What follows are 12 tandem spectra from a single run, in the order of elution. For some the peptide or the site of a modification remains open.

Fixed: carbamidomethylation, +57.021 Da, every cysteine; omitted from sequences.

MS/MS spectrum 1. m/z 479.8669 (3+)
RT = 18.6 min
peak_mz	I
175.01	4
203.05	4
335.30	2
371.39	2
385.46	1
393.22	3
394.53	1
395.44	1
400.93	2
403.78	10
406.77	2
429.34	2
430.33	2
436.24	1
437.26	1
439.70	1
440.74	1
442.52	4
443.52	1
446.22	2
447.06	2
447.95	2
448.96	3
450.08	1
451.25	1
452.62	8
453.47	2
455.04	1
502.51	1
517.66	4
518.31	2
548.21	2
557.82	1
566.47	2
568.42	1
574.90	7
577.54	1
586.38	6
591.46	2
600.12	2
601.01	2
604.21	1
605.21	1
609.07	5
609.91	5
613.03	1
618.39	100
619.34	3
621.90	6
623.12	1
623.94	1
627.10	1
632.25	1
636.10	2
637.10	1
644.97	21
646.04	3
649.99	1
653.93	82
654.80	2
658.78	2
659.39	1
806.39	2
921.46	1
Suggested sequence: MASNLDCQM(ox)SHK (99%)
Order not shown by the fragments: L5-D6, C7-Q8, M9-K12
Peak assignments:
175.01 → a2
203.05 → b2
403.78 → y6++
452.62 → y7-NH3++ or y7-H2O++
517.66 → y8++
518.31 → y4
574.90 → y9++
618.39 → y10++
644.97 → y11-H2O++
653.93 → y11++

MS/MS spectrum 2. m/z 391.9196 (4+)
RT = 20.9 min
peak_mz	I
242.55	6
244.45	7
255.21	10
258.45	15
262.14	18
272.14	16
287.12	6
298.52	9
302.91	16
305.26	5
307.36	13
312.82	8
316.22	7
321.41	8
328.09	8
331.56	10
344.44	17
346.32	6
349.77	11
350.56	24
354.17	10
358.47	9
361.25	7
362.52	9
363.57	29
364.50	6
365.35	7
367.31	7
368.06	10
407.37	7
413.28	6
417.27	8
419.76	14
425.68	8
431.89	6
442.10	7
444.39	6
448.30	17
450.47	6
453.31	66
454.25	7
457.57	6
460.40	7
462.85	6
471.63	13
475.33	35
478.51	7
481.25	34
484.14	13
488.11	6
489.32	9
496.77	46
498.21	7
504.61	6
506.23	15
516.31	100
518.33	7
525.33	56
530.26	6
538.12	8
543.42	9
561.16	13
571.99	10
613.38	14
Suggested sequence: QEEEPQDDTASTSK (60%); alternatively anything else (40%)
Peak assignments:
516.31 → b4
525.33 → y10++
613.38 → b5

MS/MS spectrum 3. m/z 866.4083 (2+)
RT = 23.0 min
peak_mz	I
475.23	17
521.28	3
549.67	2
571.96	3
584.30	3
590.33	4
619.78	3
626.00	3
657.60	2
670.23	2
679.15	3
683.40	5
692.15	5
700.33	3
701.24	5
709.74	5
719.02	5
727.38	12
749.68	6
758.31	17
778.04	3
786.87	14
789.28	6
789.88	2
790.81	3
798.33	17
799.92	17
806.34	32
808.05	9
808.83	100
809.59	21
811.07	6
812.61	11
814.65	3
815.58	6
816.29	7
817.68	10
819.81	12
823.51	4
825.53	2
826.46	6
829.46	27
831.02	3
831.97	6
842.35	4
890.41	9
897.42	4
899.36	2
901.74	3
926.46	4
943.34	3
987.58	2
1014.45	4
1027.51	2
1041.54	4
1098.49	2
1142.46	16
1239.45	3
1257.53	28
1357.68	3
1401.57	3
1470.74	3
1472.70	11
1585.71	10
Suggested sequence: DTPQERDTAQDGSAIK (99%)
Order not shown by the fragments: P3-R6, G12-S13
Peak assignments:
475.23 → y5
590.33 → y6
700.33 → y7-H2O
727.38 → b6
758.31 → y14++
799.92 → y15-H2O++
808.83 → y15++
842.35 → b7
890.41 → y9
926.46 → b8-NH3
943.34 → b8
1014.45 → b9
1142.46 → b10
1239.45 → b11-H2O
1257.53 → b11
1401.57 → b13
1472.70 → b14
1585.71 → b15

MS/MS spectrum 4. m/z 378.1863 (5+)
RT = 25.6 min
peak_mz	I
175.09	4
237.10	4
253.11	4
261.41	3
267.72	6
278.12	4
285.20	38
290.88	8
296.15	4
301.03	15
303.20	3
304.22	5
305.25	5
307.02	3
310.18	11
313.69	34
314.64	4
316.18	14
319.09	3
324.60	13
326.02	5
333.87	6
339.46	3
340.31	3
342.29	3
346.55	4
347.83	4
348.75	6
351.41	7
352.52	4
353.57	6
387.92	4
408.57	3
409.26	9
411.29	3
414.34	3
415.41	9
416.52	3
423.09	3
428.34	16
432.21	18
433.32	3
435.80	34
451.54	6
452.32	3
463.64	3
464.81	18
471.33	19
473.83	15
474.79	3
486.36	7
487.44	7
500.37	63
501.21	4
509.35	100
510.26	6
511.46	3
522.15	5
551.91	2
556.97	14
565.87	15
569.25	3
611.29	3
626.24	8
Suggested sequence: (pyro)-QKYPHHATAIMGHQER (99%)
Order not shown by the fragments: Q1-T8
Peak assignments:
175.09 → y1
285.20 → y4++
304.22 → y2
313.69 → y5++
316.18 → b8+++
432.21 → y3
433.32 → y3 iso1
435.80 → y7++
464.81 → b8-H2O++
471.33 → y8++
473.83 → b8++
500.37 → b4 or b9-H2O++
509.35 → b9++
556.97 → b10-H2O++ or y10++
565.87 → b10++
569.25 → y4
626.24 → y5

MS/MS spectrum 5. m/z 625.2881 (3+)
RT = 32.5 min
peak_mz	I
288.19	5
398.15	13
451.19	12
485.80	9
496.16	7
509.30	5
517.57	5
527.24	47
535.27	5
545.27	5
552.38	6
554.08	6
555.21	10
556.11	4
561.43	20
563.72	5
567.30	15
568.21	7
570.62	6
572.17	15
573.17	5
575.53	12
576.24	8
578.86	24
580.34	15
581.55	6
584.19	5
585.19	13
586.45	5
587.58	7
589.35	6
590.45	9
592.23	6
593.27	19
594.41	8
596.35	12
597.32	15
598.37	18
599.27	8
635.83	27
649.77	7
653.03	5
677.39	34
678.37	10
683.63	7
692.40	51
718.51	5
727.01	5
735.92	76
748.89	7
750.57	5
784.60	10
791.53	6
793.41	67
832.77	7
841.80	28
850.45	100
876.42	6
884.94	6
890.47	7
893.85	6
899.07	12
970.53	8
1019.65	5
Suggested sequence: SSNDSLNSVTSSDGYGKR (99%)
Order not shown by the fragments: S2-N3, T10-S12, G14-R18
Peak assignments:
485.80 → y9++
535.27 → y10++
578.86 → y11++
580.34 → y5
590.45 → b12++
596.35 → y17+++
635.83 → y12++
677.39 → y6-H2O
678.37 → y6-H2O iso1
692.40 → y13++
735.92 → y14++
784.60 → y15-H2O++
793.41 → y15++
850.45 → y16++ or b17++
970.53 → y9

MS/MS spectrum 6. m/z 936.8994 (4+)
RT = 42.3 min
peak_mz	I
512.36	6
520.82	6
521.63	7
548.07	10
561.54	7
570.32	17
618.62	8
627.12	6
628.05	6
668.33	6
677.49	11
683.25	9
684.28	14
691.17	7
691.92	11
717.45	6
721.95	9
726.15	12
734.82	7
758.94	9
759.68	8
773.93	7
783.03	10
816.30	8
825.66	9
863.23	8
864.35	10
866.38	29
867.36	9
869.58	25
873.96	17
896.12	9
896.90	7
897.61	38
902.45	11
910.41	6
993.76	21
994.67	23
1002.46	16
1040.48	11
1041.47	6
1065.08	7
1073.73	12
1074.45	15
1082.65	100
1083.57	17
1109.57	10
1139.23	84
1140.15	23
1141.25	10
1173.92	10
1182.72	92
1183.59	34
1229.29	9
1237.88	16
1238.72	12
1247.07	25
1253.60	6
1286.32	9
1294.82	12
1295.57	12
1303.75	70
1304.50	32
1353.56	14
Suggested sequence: MGSSHAINQNVNQSLCQEDDYEDDKPTNYSER (99%)
Order not shown by the fragments: M1-I7, N8-N10, L15-C16, Q17-E18, E22-D23, D24-K25, P26-T27, N28-R32
Peak assignments:
520.82 → b10++
570.32 → b11++
668.33 → y5
677.49 → y11++
684.28 → b7
734.82 → b14++
758.94 → y12++
816.30 → y13++
866.38 → y7
867.36 → y7 iso1
873.96 → y14++
1002.46 → y16++
1040.48 → b10
1041.47 → b10 iso1
1082.65 → y17++ or y27+++
1109.57 → y9
1139.23 → y18++
1182.72 → y19++
1253.60 → b12
1303.75 → y21++
1353.56 → y11

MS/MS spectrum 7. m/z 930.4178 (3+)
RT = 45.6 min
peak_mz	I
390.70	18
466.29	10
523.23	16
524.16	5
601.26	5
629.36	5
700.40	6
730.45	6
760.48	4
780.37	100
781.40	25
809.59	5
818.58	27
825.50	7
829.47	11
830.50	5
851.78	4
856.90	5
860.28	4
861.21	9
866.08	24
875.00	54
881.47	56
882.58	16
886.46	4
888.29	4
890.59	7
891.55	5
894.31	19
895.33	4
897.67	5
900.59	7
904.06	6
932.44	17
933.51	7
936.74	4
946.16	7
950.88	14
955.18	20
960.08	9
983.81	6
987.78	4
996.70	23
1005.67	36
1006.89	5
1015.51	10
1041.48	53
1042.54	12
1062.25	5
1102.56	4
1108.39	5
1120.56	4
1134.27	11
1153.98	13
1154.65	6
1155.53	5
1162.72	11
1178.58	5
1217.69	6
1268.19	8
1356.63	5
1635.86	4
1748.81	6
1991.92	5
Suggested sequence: VRPYIAEGESDTDSDLCTPCGPPPR (99%)
Order not shown by the fragments: V1-I5, T12-D13, S14-D15, P19-C20, P22-R25
Peak assignments:
390.70 → y7++
466.29 → y4
523.23 → y5
524.16 → y5 iso1
629.36 → b5
700.40 → b6
780.37 → y7
781.40 → y7 iso1
818.58 → b15++
829.47 → b7
830.50 → b7 iso1
866.08 → b16-H2O++
875.00 → b16++
881.47 → y8
882.58 → y8 iso1
886.46 → b8
955.18 → b17++
996.70 → b18-H2O++
1005.67 → b18++
1015.51 → b9
1041.48 → y9
1042.54 → y9 iso1
1102.56 → b10
1134.27 → b20++
1153.98 → b21-NH3++ or b21-H2O++
1154.65 → y10
1155.53 → y10 iso1
1162.72 → b21++
1217.69 → b11
1356.63 → y12
1635.86 → b15
1748.81 → b16
1991.92 → b18-H2O

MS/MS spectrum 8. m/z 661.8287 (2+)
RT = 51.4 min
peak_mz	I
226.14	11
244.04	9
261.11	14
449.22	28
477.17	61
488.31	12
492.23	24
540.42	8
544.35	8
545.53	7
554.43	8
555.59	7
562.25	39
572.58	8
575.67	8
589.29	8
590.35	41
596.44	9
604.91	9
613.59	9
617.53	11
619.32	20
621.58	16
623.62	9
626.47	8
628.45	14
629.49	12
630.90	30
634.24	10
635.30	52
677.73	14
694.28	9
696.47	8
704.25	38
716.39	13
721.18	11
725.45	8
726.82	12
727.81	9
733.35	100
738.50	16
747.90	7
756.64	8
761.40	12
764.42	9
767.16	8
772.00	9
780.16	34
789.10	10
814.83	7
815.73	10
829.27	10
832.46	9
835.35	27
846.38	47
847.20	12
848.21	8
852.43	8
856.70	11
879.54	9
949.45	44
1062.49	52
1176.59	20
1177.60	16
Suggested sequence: (pyro)-QLDHINMNINK (50%); alternatively (pyro)-QLDHINMNLNK (50%)
Peak assignments for the leading candidate:
261.11 → y2
449.22 → a4
477.17 → b4
488.31 → y4
492.23 → y8++
590.35 → b5
619.32 → y5
704.25 → b6
733.35 → y6
835.35 → b7
846.38 → y7
847.20 → y7 iso1
949.45 → b8
1062.49 → b9
1176.59 → b10
1177.60 → b10 iso1

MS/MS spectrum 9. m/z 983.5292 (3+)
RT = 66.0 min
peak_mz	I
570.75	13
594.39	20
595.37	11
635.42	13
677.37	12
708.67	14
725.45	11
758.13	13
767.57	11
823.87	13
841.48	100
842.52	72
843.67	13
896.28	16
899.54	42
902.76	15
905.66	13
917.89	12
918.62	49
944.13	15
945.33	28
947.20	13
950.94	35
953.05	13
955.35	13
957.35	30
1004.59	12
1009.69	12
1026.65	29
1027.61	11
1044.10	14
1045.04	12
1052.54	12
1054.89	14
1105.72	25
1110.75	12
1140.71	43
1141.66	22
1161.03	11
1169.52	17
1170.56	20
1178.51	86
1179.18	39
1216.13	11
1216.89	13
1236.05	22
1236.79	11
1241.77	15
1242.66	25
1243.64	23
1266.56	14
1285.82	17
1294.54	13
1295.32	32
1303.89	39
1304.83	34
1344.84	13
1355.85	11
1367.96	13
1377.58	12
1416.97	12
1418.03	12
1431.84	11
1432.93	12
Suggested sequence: VPGPKDPAELTYYTLYNGKPLLGTAAAK (90%)
Order not shown by the fragments: P4-D6, P7-L10, G18-K19, P20-L22, G23-T24, A25-K28
Peak assignments:
594.39 → b6
841.48 → y9
899.54 → y25+++
918.62 → y26+++
950.94 → y27+++
1004.59 → b10
1009.69 → y11-NH3
1026.65 → y11
1027.61 → y11 iso1
1054.89 → b19++
1105.72 → b11
1140.71 → y12
1141.66 → y12 iso1
1178.51 → y22++
1216.13 → b22++
1285.82 → y13-H2O
1295.32 → b24++
1303.89 → y13
1304.83 → y13 iso1
1416.97 → y14
1418.03 → y14 iso1
1431.84 → b13
1432.93 → b13 iso1

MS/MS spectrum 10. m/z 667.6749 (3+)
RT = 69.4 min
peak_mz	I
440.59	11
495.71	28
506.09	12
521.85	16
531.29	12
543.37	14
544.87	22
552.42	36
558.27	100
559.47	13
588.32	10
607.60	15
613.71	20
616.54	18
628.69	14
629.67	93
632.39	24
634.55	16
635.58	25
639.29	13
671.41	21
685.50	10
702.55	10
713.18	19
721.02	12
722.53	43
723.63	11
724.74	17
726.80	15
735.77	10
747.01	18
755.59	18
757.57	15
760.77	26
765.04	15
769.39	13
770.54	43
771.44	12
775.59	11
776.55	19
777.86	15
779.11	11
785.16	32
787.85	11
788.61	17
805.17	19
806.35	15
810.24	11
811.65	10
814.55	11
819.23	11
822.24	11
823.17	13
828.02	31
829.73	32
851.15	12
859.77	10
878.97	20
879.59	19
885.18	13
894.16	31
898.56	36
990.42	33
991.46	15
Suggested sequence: ELWM(ox)DNNALQVLPGSIGK (90%)
Order not shown by the fragments: E1-A8, P13-K18
Peak assignments:
552.42 → b9++
558.27 → y6
616.54 → b10++
671.41 → y7
722.53 → b12++
770.54 → y8
771.44 → y8 iso1
898.56 → y9
990.42 → b8
991.46 → b8 iso1

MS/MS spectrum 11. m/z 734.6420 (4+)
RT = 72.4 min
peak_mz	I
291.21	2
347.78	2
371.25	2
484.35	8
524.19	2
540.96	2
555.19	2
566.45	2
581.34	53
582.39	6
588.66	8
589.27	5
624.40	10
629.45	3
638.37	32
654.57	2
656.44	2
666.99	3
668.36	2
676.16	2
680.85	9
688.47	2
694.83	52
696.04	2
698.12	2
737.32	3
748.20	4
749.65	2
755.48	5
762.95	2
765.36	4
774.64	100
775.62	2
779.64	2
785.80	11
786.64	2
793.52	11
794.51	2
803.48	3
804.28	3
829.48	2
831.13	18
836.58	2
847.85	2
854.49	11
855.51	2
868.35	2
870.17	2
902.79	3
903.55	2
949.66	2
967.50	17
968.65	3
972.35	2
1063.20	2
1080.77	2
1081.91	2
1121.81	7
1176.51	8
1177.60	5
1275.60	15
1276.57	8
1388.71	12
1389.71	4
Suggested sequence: (pyro)-QHLGQQGADEEVIPVTQETVVLPIPVR (90%)
Order not shown by the fragments: Q1-A8, D9-E10, P14-V20, P25-R27
Peak assignments:
291.21 → y5++
371.25 → y3
484.35 → y4
524.19 → b10++
581.34 → y5
582.39 → y5 iso1
588.66 → b11++
638.37 → b12++
694.83 → b13++
774.64 → y14++
793.52 → y7
794.51 → y7 iso1
803.48 → b8
831.13 → y15++
1121.81 → b21++
1176.51 → b11
1177.60 → b11 iso1
1275.60 → b12
1276.57 → b12 iso1
1388.71 → b13
1389.71 → b13 iso1

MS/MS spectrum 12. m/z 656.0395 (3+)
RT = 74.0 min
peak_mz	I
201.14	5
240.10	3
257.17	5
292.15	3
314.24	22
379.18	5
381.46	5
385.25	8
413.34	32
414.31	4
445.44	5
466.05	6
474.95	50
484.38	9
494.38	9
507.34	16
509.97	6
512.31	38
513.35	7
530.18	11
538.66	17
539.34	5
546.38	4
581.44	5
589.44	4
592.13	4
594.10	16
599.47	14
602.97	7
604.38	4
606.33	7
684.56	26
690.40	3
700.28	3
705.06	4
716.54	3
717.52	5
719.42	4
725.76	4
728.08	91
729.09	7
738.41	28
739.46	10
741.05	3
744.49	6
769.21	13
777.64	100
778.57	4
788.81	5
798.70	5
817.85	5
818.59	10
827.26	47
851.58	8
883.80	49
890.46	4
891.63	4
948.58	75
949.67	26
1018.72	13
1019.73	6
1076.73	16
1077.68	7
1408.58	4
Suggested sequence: SLLVVSYQQPLSIFMLK (99%)
Order not shown by the fragments: S1-L2, S12-K17
Peak assignments:
201.14 → b2
314.24 → b3
413.34 → b4
414.31 → b4 iso1
474.95 → y8++
484.38 → a5
494.38 → b5-H2O
509.97 → b9++
512.31 → b5
513.35 → b5 iso1
530.18 → y9-H2O++ or y9-NH3++
538.66 → y9++
581.44 → b6-H2O
594.10 → y10-H2O++
599.47 → b6
602.97 → y10++
684.56 → y11++
728.08 → y12++
738.41 → y6
739.46 → y6 iso1
744.49 → b7-H2O
777.64 → y13++
827.26 → y14++
851.58 → y7
883.80 → y15++
890.46 → b8
948.58 → y8
949.67 → y8 iso1
1018.72 → b9
1019.73 → b9 iso1
1076.73 → y9
1077.68 → y9 iso1

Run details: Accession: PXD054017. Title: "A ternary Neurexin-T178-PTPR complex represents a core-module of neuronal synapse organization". The study covers Mus musculus and Rattus norvegicus. Experimental condition: material: brain membrane fraction; treatment: affinity purification with anti-NRX1A; method: Orbitrap Elite, CID top10. Cleavage enzyme: trypsin. For these spectra the fragmentation method was CID. Fragments were measured at unit resolution, so match them within 0.5 m/z.